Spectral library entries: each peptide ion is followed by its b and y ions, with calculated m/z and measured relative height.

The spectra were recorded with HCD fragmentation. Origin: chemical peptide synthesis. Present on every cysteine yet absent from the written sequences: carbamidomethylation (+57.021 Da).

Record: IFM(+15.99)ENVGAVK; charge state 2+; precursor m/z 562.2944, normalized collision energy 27
147.113 10 y1
246.181 7 y2
261.160 34 b2
317.218 3 y3
374.240 12 y4
408.195 9 b3
432.218 25 y8^2+
473.308 5 y5
505.752 100 y9^2+
537.238 2 b4
587.351 11 y6
651.281 1 b5
716.394 33 y7
750.349 2 b6
863.429 73 y8
878.408 2 b8
977.476 1 b9
1010.498 18 y9

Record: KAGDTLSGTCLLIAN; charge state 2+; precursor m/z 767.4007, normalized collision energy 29
133.061 52 y1
200.139 3 b2
204.098 80 y2
317.182 23 y3
372.188 7 b4
416.214 3 b9^2+
430.266 4 y4
473.235 8 b5
496.229 20 b10^2+
552.771 57 b11^2+
586.320 25 b6
609.313 41 b12^2+
665.855 9 b13^2+
673.352 10 b7
701.374 4 b14^2+
730.373 3 b8
831.421 8 b9
948.482 1 y9
991.451 29 b10
1061.566 1 y10
1104.535 73 b11
1217.620 100 b12
1330.703 24 b13
1401.741 2 b14

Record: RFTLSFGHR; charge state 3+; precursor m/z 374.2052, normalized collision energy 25
156.593 6 y2^2+
175.119 17 y1
185.103 10 y3^2+
203.116 1 b3^2+
258.638 24 y4^2+
302.154 17 y5^2+
303.174 3 b5^2+
304.177 10 b2
312.178 13 y2
369.199 100 y3
405.224 73 b3
473.748 1 b8^2+
482.754 2 y8^2+
516.268 62 y4
518.309 53 b4
603.300 58 y5
605.341 48 b5
716.384 2 y6
752.409 2 b6
809.430 2 b7

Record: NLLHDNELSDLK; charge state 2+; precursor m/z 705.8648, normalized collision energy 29
147.113 40 y1
228.134 80 b2
260.197 95 y2
341.218 41 b3
375.224 12 y3
418.698 3 b7^2+
462.256 19 y4
475.241 3 b8^2+
478.277 22 b4
535.759 100 y9^2+
575.340 13 y5
576.270 6 b10^2+
592.301 83 y10^2+
593.304 13 b5
648.843 16 y11^2+
704.383 6 y6
707.347 5 b6
818.425 22 y7
836.390 19 b7
933.452 59 y8
949.474 12 b8
1036.506 4 b9
1070.511 97 y9
1151.533 48 b10
1183.595 34 y10
1264.617 10 b11

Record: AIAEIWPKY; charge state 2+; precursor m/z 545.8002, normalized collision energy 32
182.081 9 y1
185.128 37 b2
256.166 10 b3
310.176 19 y2
353.700 1 y5^2+
385.208 10 b4
407.229 100 y3
498.292 2 b5
593.308 29 y4
706.392 14 y5
835.435 13 y6
906.472 61 y7

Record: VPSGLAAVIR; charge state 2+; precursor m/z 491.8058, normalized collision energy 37
175.119 10 y1
197.128 6 b2
288.203 2 y2
341.182 1 b4
387.271 4 y3
442.272 23 y9^2+
458.309 13 y4
529.346 31 y5
596.340 1 b7
642.430 8 y6
699.451 44 y7
786.483 100 y8
883.536 18 y9

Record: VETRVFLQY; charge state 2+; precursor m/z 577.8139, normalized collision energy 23
182.081 46 y1
229.118 24 b2
310.140 31 y2
330.166 1 b3
366.706 8 b6^2+
423.248 20 b7^2+
486.267 6 b4
487.277 71 b8^2+
570.292 3 y4
585.336 13 b5
669.361 1 y5
732.404 46 b6
825.462 2 y6
845.488 100 b7
926.509 28 y7
973.547 75 b8
1055.552 6 y8

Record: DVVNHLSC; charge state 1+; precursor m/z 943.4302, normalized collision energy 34
179.048 7 y1
215.103 22 b2
266.081 4 y2
314.171 16 b3
379.165 4 y3
428.214 15 b4
516.224 31 y4
565.273 100 b5
630.266 16 y5
678.357 43 b6
729.335 5 y6
765.389 13 b7
828.403 2 y7